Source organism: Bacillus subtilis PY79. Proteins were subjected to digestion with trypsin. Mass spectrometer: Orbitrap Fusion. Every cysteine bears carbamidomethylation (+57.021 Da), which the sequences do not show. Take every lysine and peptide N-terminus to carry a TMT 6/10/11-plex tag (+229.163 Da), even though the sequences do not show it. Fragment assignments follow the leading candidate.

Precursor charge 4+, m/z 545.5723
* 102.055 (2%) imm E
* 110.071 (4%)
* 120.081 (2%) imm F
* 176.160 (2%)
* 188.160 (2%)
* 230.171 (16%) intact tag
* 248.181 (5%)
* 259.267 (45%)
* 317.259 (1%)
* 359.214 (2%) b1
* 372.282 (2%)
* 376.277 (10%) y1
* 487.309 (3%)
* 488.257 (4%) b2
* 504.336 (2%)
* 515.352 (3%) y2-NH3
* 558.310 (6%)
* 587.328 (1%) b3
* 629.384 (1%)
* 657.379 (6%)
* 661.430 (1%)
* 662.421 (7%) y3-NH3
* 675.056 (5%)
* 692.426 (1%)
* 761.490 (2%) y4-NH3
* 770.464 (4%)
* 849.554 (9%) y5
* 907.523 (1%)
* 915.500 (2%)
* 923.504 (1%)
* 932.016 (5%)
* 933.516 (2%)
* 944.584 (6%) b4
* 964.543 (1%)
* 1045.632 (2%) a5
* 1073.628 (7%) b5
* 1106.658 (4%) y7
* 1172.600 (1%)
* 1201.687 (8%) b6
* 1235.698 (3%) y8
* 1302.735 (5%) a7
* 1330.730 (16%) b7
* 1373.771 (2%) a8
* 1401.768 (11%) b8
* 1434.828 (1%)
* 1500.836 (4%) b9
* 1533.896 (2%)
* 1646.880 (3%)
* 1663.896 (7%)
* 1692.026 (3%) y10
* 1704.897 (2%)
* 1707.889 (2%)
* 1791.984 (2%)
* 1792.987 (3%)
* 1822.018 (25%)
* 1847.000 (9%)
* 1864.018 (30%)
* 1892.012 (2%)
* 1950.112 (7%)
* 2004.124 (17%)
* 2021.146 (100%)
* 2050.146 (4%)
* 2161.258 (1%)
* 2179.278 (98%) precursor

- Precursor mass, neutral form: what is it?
  2178.260 Da, calculated as (m/z − 1.00728) × 4.

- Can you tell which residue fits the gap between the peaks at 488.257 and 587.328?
  Observed difference: 99.071. Matching residue: valine (V). Residue mass: 99.068.

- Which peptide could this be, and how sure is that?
  * EEVKEQEAVFRK	99%

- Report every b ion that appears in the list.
  b1, b2, b3, b4, b5, b6, b7, b8 and b9.

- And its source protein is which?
  Uncharacterized zinc protease YmfH (ymfH, O31766), residues 236 to 247.

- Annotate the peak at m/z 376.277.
  You are looking at y1 at m/z 376.277, which corresponds to the last residue (K), charge 1+.

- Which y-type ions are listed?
  y1, y5, y7, y8 and y10.